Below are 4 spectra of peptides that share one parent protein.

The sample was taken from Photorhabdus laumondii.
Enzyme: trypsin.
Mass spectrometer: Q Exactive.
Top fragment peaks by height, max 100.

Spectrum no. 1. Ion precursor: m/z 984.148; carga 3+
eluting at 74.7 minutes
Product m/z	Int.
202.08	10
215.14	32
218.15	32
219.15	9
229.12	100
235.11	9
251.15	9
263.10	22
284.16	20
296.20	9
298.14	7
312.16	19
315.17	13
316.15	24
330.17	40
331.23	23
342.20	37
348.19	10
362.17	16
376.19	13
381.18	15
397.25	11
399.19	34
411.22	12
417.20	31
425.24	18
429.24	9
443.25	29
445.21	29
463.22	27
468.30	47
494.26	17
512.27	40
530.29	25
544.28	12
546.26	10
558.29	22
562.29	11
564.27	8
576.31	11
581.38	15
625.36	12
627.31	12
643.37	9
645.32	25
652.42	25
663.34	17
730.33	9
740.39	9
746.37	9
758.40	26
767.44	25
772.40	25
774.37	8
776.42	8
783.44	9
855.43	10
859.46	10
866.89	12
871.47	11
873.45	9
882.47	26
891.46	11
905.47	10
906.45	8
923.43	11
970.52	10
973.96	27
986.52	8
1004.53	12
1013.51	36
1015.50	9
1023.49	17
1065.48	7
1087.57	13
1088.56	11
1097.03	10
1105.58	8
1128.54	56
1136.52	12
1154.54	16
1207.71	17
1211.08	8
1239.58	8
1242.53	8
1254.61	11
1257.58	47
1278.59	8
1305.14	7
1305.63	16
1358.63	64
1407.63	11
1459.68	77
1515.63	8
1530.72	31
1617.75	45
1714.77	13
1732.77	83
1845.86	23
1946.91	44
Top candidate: IDLTSLDFVTIDSATTEDMDDALHIAK (prob. 99%)
Peak identities:
mz,ion
229.12,b(2)
1732.77,y(16)
1459.68,y(13)
1358.63,y(12)
1128.54,y(10)
468.30,y(4)
1257.58,y(11)
1617.75,y(15)
1946.91,y(18)
330.17,int(DLT)
512.27,b(5)-H2O
342.20,b(3)
1013.51,y(9)
215.14,int(LT)
218.15,y(2)
1530.72,y(14)
417.20,int(DLTS)
443.25,b(4)
973.96,y(18) 2+
463.22,int(SLDF)
882.47,y(8)
758.40,b(7)
652.42,y(6)
767.44,y(7)
530.29,b(5)
316.15,int(SLD)
1845.86,y(17)
331.23,y(3)
263.10,int(DF)
312.16,int(DLT-H2O)
425.24,b(4)-H2O
1023.49,y(19) 2+
362.17,int(DFV)
1154.54,y(21) 2+
581.38,y(5)
1714.77,y(16)-H2O
1087.57,b(10)-H2O
376.19,int(LDF)
625.36,b(6)-H2O
1004.53,b(9)
866.89,y(16) 2+
1088.56,b(10)-H2O 13C
923.43,y(17) 2+
1254.61,y(23) 2+
1097.03,y(20) 2+
348.19,int(FVT)
905.47,b(8)
429.24,int(VTID)
251.15,int(LH)
643.37,b(6)
740.39,b(7)-H2O
219.15,y(2) 13C
235.11,int(DF-CO)
1211.08,y(22) 2+
1105.58,b(10)
986.52,b(9)-H2O
1239.58,y(11)-H2O
298.14,int(SLD-H2O)

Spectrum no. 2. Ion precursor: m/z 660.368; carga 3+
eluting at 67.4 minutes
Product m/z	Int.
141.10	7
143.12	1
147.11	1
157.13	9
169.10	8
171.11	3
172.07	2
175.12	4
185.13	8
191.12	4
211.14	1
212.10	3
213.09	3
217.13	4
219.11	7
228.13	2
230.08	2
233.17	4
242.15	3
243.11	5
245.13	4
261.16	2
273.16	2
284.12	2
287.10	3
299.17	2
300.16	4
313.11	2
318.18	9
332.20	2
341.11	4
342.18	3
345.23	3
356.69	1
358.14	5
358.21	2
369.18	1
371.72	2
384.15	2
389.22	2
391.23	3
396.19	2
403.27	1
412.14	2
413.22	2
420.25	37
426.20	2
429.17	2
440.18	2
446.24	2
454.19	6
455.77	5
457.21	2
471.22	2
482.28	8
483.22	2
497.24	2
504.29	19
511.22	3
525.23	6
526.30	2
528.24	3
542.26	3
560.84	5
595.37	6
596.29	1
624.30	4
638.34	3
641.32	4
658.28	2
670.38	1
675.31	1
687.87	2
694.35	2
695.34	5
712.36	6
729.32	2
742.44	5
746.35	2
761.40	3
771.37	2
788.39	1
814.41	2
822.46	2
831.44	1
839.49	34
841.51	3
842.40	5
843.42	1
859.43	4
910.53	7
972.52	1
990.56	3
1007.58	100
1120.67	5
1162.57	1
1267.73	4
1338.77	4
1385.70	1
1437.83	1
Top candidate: LADNGAVAFIPAPFLHAVR (prob. 99%)
Peak identities:
mz,ion
1007.58,y(9)
420.25,y(7) 2+
839.49,y(7)
504.29,y(9) 2+
157.13,a(2)
318.18,int(VAF)
169.10,int(PA)
185.13,b(2)
482.28,y(4)
219.11,int(AF)
910.53,y(8)
141.10,int(PA-CO)
454.19,b(5)-NH3
595.37,y(5)
712.36,b(8)
525.23,b(6)-NH3
358.14,int(ADNG)
1120.67,y(10)
243.11,int(NGA)
455.77,y(8) 2+
742.44,y(6)
695.34,b(8)-NH3
842.40,b(9)-NH3
560.84,y(10) 2+
300.16,b(3)
859.43,b(9)
233.17,int(FI-CO)
1267.73,y(11)
191.12,int(AF-CO)
641.32,b(7)
217.13,int(PF-CO)
624.30,b(7)-NH3
1338.77,y(12)
175.12,y(1)
245.13,int(PF)
287.10,int(DNG)
171.11,int(AV)
342.18,int(NGAV)
345.23,y(3)
242.15,int(AVA)
990.56,y(9)-NH3
542.26,b(6)
332.20,int(AFI)
413.22,int(PAPF)
230.08,int(DN)
371.72,y(6) 2+
172.07,int(NG)
389.22,int(AVAF)
471.22,b(5)
299.17,int(GAVA)
694.35,b(8)-H2O
228.13,int(GAV)
358.21,int(FIP)
396.19,b(4)-H2O
261.16,int(FI)
822.46,y(7)-NH3
526.30,int(PAPFL)
831.44,a(9)
972.52,b(10)
843.42,b(9)-NH3 13C
1437.83,y(13)
211.14,int(IP)
143.12,int(AV-CO)

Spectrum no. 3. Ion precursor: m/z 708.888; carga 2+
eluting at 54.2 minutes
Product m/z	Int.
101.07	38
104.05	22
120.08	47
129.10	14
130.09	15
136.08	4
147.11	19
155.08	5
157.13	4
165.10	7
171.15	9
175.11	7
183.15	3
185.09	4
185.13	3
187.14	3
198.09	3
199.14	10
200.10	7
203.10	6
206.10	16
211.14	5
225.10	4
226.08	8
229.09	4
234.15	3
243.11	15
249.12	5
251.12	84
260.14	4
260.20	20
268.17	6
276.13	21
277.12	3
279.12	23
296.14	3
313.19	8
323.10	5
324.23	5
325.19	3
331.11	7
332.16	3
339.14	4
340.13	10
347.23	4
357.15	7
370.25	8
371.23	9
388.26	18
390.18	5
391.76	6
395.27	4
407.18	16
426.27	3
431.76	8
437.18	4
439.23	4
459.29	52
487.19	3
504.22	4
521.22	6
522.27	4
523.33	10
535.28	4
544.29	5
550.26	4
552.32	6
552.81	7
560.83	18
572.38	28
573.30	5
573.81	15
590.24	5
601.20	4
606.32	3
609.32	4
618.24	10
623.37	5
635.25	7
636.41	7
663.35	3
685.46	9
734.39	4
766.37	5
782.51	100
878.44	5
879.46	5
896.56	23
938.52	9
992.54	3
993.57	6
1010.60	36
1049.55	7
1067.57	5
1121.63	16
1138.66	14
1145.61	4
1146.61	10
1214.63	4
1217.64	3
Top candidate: MFQNNPLLAQLK (prob. 99%)
Peak identities:
mz,ion
782.51,y(7)
251.12,a(2)
459.29,y(4)
120.08,immonium F
101.07,immonium Q
1010.60,y(9)
572.38,y(5)
279.12,b(2)
896.56,y(8)
104.05,immonium M
276.13,int(FQ)
260.20,y(2)
147.11,y(1)
388.26,y(3)
1121.63,y(10)-NH3
407.18,b(3)
130.09,y(1)-NH3
243.11,int(QN)
129.10,y(1)-H2O
1138.66,y(10)
523.33,int(PLLAQ)
618.24,b(5)-NH3
685.46,y(6)
371.23,y(3)-NH3
313.19,int(LAQ)
370.25,y(3)-H2O
200.10,int(AQ)
636.41,int(PLLAQL)
357.15,int(QNN)
993.57,y(9)-NH3
521.22,b(4)
391.76,y(7) 2+
211.14,int(PL)
324.23,int(PLL)
390.18,int(FQN)
229.09,int(NN)
504.22,int(FQNN)
157.13,int(LA-CO)
395.27,int(PLLA)
439.23,int(NNPL)
185.13,int(LA)
183.15,int(PL-CO)
426.27,int(LLAQ)
325.19,int(NPL)

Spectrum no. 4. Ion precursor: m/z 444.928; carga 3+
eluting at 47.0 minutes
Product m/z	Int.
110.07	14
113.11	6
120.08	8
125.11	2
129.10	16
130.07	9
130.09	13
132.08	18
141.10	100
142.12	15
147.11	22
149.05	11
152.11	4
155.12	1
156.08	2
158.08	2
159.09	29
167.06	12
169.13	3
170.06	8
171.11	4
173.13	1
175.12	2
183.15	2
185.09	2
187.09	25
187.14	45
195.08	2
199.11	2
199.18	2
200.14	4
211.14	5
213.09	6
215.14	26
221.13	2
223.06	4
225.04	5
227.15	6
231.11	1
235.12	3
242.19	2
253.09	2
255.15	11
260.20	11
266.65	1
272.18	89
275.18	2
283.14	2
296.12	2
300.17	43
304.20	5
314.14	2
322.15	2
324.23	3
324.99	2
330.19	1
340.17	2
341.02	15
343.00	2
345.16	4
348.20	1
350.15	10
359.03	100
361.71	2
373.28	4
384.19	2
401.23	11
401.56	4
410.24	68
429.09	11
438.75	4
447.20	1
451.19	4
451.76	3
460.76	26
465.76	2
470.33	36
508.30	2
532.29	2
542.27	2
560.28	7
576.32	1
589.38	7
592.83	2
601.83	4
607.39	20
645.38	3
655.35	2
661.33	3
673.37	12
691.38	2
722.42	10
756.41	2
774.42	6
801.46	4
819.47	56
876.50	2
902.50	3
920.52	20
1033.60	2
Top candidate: LWITPDHPLLK (prob. 99%)
Peak identities:
mz,ion
272.18,a(2)
410.24,y(7) 2+
819.47,y(7)
187.14,y(3) 2+
300.17,b(2)
470.33,y(4)
159.09,immonium W
460.76,y(8) 2+
215.14,int(IT)
147.11,y(1)
920.52,y(8)
607.39,y(5)
129.10,y(1)-H2O
110.07,immonium H
130.09,y(1)-NH3
673.37,int(PDHPLL)
401.23,y(7)-H2O 2+
260.20,y(2)
722.42,y(6)
350.15,int(PDH)
560.28,int(PDHPL)
213.09,int(PD)
227.15,y(4)-NH3 2+
304.20,y(5) 2+
211.14,int(PL)
801.46,y(7)-H2O
451.19,int(TPDH)
171.11,int(TP-CO)
373.28,y(3)
601.83,y(10)-NH3 2+
324.23,int(PLL)
451.76,y(8)-H2O 2+
235.12,int(HP)
902.50,y(8)-H2O
508.30,y(9)-H2O 2+
1033.60,y(9)
185.09,int(PD-CO)
361.71,y(6) 2+
314.14,int(TPD)
183.15,int(PL-CO)
296.12,int(TPD-H2O)
199.11,int(TP)
242.19,y(2)-H2O
253.09,int(DH)
348.20,int(HPL)
447.20,int(PDHP)

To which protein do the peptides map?
Exoribonuclease 2 (rnb, Q7N4F5).

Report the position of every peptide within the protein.
MFQNNPLLAQLK (1-12), LWITPDHPLLK (99-109), IDLTSLDFVTIDSATTEDMDDALHIAK (193-219), LADNGAVAFIPAPFLHAVR (583-601).

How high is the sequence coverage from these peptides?
69 out of 647 residues (11%).